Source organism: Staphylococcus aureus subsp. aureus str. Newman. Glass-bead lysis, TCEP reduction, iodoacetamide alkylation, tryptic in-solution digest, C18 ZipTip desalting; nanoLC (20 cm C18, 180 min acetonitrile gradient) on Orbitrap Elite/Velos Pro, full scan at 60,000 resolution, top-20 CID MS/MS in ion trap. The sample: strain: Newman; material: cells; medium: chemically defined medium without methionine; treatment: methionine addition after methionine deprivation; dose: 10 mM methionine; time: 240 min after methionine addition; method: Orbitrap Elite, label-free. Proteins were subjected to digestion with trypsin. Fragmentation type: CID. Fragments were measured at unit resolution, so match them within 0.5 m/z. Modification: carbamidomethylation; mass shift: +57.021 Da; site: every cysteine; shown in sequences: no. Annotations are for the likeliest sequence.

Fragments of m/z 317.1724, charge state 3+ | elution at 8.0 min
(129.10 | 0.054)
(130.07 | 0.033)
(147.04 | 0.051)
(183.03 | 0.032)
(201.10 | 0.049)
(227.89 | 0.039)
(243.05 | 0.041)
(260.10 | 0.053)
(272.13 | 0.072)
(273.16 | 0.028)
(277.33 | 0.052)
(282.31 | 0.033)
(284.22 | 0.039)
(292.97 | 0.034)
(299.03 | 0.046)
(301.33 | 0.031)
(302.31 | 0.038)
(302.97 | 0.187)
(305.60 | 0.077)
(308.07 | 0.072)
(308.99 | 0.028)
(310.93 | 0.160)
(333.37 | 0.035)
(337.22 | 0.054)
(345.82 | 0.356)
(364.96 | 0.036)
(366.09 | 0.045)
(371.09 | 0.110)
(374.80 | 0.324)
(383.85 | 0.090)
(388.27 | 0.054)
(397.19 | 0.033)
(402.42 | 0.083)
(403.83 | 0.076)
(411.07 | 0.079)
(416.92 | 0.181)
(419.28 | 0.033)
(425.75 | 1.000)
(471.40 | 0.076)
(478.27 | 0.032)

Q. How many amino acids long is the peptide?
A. It contains 8 residues.

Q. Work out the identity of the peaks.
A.
147.04,y1 +K
425.75,y7++
397.19,b3 +VCH
402.42,b7++
345.82,y6++ or b6++

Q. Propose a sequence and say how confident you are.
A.
  VCHVHGIK (high)

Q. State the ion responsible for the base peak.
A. The peak at m/z 425.75 belongs to y7++, i.e. the last 7 residues (CHVHGIK), charge 2+.

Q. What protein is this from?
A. N-terminal deoxyribonuclease (NWMN_0489, A0A0H3KB41), residues 265 to 272.

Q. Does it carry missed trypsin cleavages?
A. Count: 0.